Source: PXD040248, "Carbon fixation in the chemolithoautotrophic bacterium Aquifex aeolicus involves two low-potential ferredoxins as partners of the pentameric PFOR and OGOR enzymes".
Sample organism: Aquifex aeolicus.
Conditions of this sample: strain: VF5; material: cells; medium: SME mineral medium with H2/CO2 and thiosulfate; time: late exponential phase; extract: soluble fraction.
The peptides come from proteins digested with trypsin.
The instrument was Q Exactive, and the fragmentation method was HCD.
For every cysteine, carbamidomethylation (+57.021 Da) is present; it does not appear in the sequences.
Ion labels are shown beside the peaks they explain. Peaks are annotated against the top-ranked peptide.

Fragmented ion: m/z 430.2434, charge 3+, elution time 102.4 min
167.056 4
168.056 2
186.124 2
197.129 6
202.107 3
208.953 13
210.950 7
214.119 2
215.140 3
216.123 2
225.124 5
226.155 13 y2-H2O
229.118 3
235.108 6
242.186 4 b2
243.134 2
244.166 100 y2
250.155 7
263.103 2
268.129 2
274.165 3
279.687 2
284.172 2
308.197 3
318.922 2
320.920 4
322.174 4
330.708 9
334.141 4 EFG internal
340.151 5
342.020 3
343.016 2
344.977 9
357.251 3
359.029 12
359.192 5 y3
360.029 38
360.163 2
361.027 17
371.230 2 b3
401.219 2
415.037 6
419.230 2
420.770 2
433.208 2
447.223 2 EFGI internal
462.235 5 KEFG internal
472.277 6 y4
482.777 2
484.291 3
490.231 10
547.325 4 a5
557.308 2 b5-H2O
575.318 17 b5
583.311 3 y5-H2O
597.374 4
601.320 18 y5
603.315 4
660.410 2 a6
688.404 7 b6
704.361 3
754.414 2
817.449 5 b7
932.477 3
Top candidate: LKEFGIEIDPK
Assignment confidence: 0.99
Calculated mass: 1287.7075 Da | Precursor error: +0.7 ppm | Backbone bonds with an ion: 7 of 10 | Measured neutral mass: 1287.708 Da | Order not fixed by the main ion series: L1-K2, F4-G5, P10-K11